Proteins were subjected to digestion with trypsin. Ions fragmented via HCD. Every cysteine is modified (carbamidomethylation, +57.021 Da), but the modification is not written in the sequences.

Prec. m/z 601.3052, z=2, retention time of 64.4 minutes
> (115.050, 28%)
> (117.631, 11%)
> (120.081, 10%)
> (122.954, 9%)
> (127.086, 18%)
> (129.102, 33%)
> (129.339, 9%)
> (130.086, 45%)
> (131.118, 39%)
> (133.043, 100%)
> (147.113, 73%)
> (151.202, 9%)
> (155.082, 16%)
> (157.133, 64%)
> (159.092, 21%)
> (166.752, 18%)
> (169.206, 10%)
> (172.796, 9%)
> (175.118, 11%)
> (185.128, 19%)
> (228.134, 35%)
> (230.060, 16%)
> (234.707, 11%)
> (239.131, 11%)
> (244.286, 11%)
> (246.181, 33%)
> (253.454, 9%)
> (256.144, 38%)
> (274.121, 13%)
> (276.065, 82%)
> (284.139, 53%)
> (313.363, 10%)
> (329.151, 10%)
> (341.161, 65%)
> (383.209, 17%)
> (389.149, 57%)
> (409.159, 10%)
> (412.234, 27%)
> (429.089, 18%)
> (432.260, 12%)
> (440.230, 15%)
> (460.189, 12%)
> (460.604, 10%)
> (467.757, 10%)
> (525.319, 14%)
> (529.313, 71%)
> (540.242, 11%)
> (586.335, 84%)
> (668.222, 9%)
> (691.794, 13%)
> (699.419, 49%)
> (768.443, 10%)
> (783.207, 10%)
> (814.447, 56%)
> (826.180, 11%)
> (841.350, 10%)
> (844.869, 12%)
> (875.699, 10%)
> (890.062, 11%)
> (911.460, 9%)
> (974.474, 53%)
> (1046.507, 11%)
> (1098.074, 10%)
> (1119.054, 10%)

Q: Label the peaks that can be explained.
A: y_1 = 147.113, y_2 = 246.181, y_3 = 432.260, y_4 = 529.313, y_5 = 586.335, y_6 = 699.419, y_7 = 814.447, y_8 = 974.474, b_1 = 115.050, b_2 = 228.134, y_1-H2O = 129.102, y_1-NH3 = 130.086, int. GPW = 341.161, int. PWV = 383.209, int. LCD = 389.149, int. GPWV = 440.230, immonium C(cam) = 133.043, immonium W = 159.092

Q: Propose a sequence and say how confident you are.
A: (+43.01)-ALCDLGPWVK, firm

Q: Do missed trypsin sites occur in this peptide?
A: There are none.

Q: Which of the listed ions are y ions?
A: y1, y2, y3, y4, y5, y6, y7 and y8.

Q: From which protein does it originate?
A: Vitamin K epoxide reductase complex subunit 1-like protein 1 (VKORC1L1, Q8N0U8), residues 48 to 57.

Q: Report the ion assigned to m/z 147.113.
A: The ion observed at m/z 147.113 is y_1. It represents the last residue (K), charge 1+.